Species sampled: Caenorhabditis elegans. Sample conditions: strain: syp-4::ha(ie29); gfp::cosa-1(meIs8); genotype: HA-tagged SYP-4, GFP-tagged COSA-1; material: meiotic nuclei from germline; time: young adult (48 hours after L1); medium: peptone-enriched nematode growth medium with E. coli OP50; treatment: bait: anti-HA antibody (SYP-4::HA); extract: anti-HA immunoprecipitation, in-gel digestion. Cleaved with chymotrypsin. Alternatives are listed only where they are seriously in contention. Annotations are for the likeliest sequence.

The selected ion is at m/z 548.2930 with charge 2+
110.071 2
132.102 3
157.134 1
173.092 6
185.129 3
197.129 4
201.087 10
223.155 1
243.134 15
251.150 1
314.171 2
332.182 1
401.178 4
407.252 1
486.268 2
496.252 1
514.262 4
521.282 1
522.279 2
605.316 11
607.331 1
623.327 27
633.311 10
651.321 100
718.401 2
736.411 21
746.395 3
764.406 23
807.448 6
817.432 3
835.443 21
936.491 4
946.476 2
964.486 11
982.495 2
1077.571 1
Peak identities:
| m/z | ion |
|---|---|
| 132.102 | y1 |
| 332.182 | y3 |
| 401.178 | b3 |
| 514.262 | b4 |
| 651.321 | b5 |
| 764.406 | b6 |
| 835.443 | b7 |
| 964.486 | b8 |
| 243.134 | y2-H2O |
| 314.171 | y3-H2O |
| 496.252 | b4-H2O |
| 633.311 | b5-H2O |
| 746.395 | b6-H2O |
| 817.432 | b7-H2O |
| 946.476 | b8-H2O |
| 486.268 | a4 |
| 623.327 | a5 |
| 736.411 | a6 |
| 807.448 | a7 |
| 936.491 | a8 |
| 157.134 | int IA-CO |
| 173.092 | int AE-CO |
| 185.129 | int IA |
| 201.087 | int AE |
| 223.155 | int LH-CO |
| 251.150 | int LH |
| 407.252 | int RLH |
| 522.279 | int DRLH |
| 110.071 | imm H |
Possible sequences:
  EDRLHIAEL (confidence 0.99)
Formula: C47H78N14O16 | Calculated mass: 1094.5720 Da | Matched intensity: 93% | Bonds covered: 6 of 8 | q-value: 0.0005 | Organism: Caenorhabditis elegans | Neutral mass: 1094.571 Da | Residues the ladder does not order: E1-R3